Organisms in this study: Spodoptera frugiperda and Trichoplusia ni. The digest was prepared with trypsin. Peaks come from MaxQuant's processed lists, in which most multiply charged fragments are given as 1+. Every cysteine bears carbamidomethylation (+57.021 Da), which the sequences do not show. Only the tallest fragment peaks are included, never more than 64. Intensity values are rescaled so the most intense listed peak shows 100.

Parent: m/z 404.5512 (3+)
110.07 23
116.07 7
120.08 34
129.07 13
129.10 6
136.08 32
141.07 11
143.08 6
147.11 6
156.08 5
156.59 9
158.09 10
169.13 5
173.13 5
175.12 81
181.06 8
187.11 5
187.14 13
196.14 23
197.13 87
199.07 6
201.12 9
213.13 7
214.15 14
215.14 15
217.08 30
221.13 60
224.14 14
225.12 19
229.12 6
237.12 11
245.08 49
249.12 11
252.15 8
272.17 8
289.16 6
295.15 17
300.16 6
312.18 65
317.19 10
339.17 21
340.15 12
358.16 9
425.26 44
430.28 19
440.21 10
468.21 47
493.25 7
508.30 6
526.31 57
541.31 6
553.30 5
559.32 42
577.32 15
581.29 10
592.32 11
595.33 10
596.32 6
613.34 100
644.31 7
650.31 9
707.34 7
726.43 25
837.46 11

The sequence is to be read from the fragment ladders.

The precursor has m/z 404.5512 and charge 3+, which gives a neutral mass of 1210.632 Da.

We read the y series from the C-terminus, starting from water plus a proton (19.018):
y1 175.12: +156.10 = R
y2 312.18: +137.06 = H
y3 425.26: +113.08 = L/I
y4 526.31: +101.05 = T
y5 613.34: +87.03 = S
y6 726.43: +113.09 = L/I
Last y -> MH+ (whole peptide): 485.21 = a gap, not read here

That gives [485.21 Da]LSTLHR; these steps do not settle the rest. Any L could be I.

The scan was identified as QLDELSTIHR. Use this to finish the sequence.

QLDE accounts for the 485.21 gap (calc. 485.212).
Calculated mass 1210.631 Da; observed 1210.632 Da.

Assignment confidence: 0.99
Identified fragments:
* 175.12 = y1
* 312.18 = y2
* 156.59 = y2(2+)
* 425.26 = y3
* 213.13 = y3(2+)
* 526.31 = y4
* 613.34 = y5
* 726.43 = y6
* 158.09 = y1-17
* 295.15 = y2-17
* 508.30 = y4-18
* 595.33 = y5-18
* 596.32 = y5-17
* 837.46 = y7-18
* 224.14 = b2-18
* 225.12 = b2-17
* 339.17 = b3-18
* 340.15 = b3-17
* 468.21 = b4-18
* 581.29 = b5-18
* 214.15 = a2
* 173.13 = LS-28 internal
* 187.14 = TI-28 internal
* 197.13 = TI-18 internal
* 201.12 = LS internal
* 215.14 = TI internal
* 217.08 = DE-28 internal
* 245.08 = DE internal
* 358.16 = LDE internal
* 110.07 = imm(H)